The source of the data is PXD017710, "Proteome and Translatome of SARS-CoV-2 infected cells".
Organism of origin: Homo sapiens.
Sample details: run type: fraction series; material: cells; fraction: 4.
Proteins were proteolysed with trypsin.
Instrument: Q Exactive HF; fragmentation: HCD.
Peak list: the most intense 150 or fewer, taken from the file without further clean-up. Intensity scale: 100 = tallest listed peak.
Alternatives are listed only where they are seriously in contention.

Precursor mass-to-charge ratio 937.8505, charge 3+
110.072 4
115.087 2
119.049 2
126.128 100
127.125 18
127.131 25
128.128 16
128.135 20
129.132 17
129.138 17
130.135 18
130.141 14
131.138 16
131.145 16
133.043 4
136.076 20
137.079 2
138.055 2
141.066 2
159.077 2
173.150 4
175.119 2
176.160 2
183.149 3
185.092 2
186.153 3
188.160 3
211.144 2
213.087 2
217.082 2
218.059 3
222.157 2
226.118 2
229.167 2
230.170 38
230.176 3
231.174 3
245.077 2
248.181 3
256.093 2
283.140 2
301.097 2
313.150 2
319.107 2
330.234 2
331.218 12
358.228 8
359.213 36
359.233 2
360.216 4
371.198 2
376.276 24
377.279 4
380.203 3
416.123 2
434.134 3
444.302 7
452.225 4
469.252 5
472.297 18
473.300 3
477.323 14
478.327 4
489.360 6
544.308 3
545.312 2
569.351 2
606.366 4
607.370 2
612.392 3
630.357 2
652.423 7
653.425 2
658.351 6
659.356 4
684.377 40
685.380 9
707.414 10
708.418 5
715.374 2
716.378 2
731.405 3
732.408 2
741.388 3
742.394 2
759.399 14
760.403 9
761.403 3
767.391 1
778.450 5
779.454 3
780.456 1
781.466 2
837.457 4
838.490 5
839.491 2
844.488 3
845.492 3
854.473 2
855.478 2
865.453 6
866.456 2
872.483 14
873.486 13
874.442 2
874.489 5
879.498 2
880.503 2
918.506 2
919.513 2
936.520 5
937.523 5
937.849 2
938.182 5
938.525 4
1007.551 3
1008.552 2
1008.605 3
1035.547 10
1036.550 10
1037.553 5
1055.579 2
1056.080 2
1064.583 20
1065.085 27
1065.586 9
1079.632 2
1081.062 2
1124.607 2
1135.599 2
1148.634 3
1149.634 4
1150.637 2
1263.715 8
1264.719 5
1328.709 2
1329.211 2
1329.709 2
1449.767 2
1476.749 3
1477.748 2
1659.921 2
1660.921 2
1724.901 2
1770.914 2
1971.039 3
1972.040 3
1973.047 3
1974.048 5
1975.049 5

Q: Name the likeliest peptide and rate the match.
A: (tmt)-ELPDPSQRPLGEPSAGLGEYLK(tmt) (0.99)

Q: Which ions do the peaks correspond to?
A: 126.128 = reporter ion | 127.125 = reporter ion | 127.131 = reporter ion | 128.128 = reporter ion | 128.135 = reporter ion | 129.132 = reporter ion | 129.138 = reporter ion | 130.135 = reporter ion | 130.141 = reporter ion | 131.138 = reporter ion | 131.145 = reporter ion | 136.076 = Y immonium | 137.079 = Y immonium M+1 | 141.066 = int SA-18 | 159.077 = int SA | 183.149 = int LP-28 | 185.092 = int PS | 211.144 = int LP | 213.087 = int PD | 230.170 = tag ion | 231.174 = tag ion M+1 | 313.150 = int PSQ | 331.218 = a1 | 359.213 = b1 | 360.216 = b1 M+1 | 376.276 = y1 | 377.279 = y1 M+1 | 444.302 = a2 | 469.252 = int PSQR | 472.297 = b2 | 473.300 = b2 M+1 | 489.360 = y2 | 569.351 = b3 | 652.423 = y3 | 653.425 = y3 M+1 | 684.377 = b4 | 685.380 = b4 M+1 | 781.466 = y4 | 838.490 = y5 | 839.491 = y5 M+1 | 937.849 = precursor^3 | 938.182 = precursor^3 M+1 | 1007.551 = y17-17^2 | 1055.579 = y18-18^2 | 1056.080 = y18-18^2 M+1 | 1064.583 = y18^2 | 1065.085 = y18^2 M+1 | 1065.586 = y18^2 M+2 | 1079.632 = y8 | 1135.599 = b8-17 | 1149.634 = y9-17 | 1150.637 = y9-17 M+1 | 1263.715 = y10 | 1264.719 = y10 M+1 | 1449.767 = y12 | 1659.921 = y14 | 1660.921 = y14 M+1 | 1974.048 = b17 | 1975.049 = b17 M+1

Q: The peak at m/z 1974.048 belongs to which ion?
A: The peak at m/z 1974.048 is b17: the first 17 residues (ELPDPSQRPLGEPSAGL), charge 1+.

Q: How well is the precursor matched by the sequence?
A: m/z calculated: 937.8479. Resulting error: +2.7 ppm.

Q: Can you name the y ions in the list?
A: y1, y2, y3, y4, y5, y8, y10, y12, y14 and y18.

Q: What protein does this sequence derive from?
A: Chromobox protein homolog 8 (CBX8, Q9HC52), residues 206 to 227.